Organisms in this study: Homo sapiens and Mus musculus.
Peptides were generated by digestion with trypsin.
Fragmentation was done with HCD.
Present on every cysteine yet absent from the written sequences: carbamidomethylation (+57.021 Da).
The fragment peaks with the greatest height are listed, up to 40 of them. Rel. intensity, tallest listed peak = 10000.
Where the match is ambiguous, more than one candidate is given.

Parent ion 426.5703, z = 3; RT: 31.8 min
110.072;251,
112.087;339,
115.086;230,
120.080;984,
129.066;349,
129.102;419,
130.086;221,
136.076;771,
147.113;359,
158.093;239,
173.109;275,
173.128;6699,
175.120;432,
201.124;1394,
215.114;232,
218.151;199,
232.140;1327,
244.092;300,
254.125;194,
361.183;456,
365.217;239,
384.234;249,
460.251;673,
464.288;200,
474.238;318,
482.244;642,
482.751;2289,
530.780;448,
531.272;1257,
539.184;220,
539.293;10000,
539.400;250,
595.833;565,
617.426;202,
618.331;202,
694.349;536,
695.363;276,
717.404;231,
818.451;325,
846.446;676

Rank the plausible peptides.
  SLLNRYAVEGR (99%)

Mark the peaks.
* 112.087 = imm(R-NH3)
* 136.076 = imm(Y)
* 158.093 = y1-NH3
* 173.128 = a2
* 175.120 = y1
* 201.124 = b2
* 215.114 = y2-NH3
* 232.140 = y2
* 361.183 = y3
* 384.234 = internal LNR
* 460.251 = y4
* 474.238 = y8-NH3++
* 482.751 = y8++
* 530.780 = y9-NH3++
* 539.293 = y9++
* 595.833 = y10++
* 694.349 = y6
* 818.451 = b7

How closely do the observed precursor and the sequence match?
A theoretical m/z of 426.5702 puts the error at +0.2 ppm.